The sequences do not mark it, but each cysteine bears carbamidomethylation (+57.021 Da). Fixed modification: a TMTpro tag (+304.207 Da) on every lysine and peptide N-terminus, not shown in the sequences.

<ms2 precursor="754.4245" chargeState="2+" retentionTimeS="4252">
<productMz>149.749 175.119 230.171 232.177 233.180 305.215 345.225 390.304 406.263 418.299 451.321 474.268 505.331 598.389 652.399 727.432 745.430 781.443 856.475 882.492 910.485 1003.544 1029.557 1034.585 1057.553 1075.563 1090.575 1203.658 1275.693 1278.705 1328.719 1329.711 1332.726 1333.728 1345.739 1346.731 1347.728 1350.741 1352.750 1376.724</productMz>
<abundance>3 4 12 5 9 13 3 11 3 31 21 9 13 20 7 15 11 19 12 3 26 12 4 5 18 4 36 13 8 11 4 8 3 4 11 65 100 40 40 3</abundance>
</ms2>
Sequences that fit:
1. TWLLTDEGLR	90%
Modifications: only the fixed ones | Mass error: -1.5 ppm | Share of listed intensity explained: 7% | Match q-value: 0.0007 | Source protein: RNA polymerase II-associated protein 1 (Rpap1, Q80TE0) | Residues: 1354-1363 | Protein's organism: Mus musculus | Stretches of unproven order: W2-D6, G8-L9
Peak annotations: {"whole tag": 305.215, "y4": 474.268, "b6": 1034.585, "y1": 175.119, "b9": 1333.728, "y3": 345.225, "b1": 406.263}

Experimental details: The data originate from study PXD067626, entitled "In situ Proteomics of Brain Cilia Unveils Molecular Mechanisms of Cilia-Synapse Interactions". The sample derives from Mus musculus. Conditions of this sample: extract: streptavidin-enriched biotinylated proteins; fraction: fraction 7. The proteins underwent trypsin digestion. Fragmentation by HCD.